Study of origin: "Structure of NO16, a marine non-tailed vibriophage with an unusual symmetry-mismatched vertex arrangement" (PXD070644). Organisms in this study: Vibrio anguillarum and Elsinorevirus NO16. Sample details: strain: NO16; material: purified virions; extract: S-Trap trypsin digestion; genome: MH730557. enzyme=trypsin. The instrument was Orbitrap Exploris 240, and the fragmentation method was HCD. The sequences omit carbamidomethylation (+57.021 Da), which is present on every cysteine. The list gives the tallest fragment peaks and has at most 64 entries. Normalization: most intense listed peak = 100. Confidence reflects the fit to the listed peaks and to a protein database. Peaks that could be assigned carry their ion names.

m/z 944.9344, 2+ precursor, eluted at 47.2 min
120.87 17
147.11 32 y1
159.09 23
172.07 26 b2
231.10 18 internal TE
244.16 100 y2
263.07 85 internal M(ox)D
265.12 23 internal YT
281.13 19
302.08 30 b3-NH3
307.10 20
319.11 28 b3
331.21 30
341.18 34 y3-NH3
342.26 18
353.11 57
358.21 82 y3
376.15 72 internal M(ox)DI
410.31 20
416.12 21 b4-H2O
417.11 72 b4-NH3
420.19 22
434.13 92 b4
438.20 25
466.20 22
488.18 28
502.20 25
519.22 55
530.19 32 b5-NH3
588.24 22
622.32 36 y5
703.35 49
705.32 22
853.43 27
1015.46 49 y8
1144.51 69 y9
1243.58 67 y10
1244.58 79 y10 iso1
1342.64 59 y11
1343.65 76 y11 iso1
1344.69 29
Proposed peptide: GNM(ox)DIVVEYTETYNPK [near certain, 99%]
Elemental formula: C82H125N19O30S; Monoisotopic mass: 1887.8560 Da; Share of listed intensity explained: 69%; Species: Vibrio anguillarum; Precursor neutral mass: 1887.854 Da; Order not fixed by the main ion series: G1-N2, Y9-E11, T12-Y13